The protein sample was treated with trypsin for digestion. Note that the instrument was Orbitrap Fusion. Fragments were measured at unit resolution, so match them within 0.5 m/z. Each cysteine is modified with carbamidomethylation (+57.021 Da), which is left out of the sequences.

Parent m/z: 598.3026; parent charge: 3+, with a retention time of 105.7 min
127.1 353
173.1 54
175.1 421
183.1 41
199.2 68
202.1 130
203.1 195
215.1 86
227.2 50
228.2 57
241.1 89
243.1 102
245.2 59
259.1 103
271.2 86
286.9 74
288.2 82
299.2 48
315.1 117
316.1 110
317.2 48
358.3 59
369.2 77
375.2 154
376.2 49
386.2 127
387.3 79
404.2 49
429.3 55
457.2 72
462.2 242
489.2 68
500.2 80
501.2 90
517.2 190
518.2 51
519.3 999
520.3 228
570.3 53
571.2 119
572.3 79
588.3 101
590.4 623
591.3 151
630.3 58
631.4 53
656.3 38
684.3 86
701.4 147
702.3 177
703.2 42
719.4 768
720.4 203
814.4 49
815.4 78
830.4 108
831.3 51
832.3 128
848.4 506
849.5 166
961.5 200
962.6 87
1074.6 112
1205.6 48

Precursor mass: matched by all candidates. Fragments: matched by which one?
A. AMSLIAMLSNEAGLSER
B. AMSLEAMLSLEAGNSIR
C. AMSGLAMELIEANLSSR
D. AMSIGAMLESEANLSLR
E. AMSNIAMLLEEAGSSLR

Candidate E: AMSNIAMLLEEAGSSLR. Matching the b and y ions to the spectrum gives 4 for A, 7 for B, 5 for C, 6 for D and 16 for E.

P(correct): 99%
Fragment ions:
175.1,y1
203.1,b2
271.2,y2-NH3
288.2,y2
358.3,y3-NH3
375.2,y3
386.2,b4-H2O
404.2,b4
462.2,y4
489.2,a5
500.2,b5-NH3
501.2,y5-H2O
517.2,b5
518.2,b5 isotope
519.3,y5
520.3,y5 isotope
570.3,b6-H2O
571.2,b6-NH3
588.3,b6
590.4,y6
591.3,y6 isotope
702.3,b7-NH3 or y7-NH3
719.4,y7
720.4,y7 isotope
814.4,b8-H2O
815.4,b8-NH3
832.3,b8
848.4,y8
849.5,y8 isotope
961.5,y9
962.6,y9 isotope
1074.6,y10 or b10
1205.6,y11